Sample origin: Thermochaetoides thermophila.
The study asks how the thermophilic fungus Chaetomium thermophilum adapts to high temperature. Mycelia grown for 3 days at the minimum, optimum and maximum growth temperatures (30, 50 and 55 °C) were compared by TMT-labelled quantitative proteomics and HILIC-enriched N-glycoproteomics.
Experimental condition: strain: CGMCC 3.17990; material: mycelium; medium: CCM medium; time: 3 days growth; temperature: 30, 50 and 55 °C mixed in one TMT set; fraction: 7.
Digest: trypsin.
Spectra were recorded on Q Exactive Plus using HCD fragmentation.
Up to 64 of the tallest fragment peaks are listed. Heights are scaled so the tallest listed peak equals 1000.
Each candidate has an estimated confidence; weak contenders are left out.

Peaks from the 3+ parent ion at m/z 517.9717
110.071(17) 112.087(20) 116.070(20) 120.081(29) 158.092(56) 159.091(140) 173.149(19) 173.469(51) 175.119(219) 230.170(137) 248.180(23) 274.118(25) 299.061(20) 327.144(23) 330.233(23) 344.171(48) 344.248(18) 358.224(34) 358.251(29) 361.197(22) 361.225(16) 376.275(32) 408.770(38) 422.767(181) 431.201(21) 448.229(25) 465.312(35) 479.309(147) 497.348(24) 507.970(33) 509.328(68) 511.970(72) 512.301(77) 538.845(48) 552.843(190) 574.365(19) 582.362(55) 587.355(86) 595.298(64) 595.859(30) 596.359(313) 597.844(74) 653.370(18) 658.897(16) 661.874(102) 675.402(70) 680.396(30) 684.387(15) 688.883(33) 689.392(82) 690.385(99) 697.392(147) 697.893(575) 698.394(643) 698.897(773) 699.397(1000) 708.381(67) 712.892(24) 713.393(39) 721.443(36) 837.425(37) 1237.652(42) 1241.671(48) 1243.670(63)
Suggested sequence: (+229.16)-QK(+229.16)EIFSWR (secure)
PTMs: a TMT 6/10/11-plex tag on the N-terminus and a TMT 6/10/11-plex tag on K2
Formula: C67[13C]8H116N16[15N]2O17
Monoisotopic mass: 1550.8975 Da
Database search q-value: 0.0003
Precursor neutral mass: 1550.893 Da
Order not fixed by the main ion series: none
Fragment assignments: [(596.36, "b_6^2"), (175.12, "y_1"), (552.84, "b_5^2"), (422.77, "b_3^2"), (479.31, "b_4^2"), (159.09, "W immonium"), (230.17, "cleaved tag"), (587.36, "b_6-H2O^2"), (689.39, "b_7^2"), (512.30, "prec-NH3^3"), (597.84, "y_7^2"), (511.97, "prec-H2O^3"), (708.38, "y_5"), (595.30, "y_4"), (158.09, "y_1-NH3"), (344.17, "y_2-NH3"), (837.43, "y_6"), (358.22, "b_1"), (680.40, "b_7-H2O^2"), (358.25, "b_2^2"), (120.08, "F immonium"), (448.23, "y_3"), (330.23, "a_1"), (361.20, "y_2"), (431.20, "y_3-NH3"), (112.09, "R-NH3 immonium")]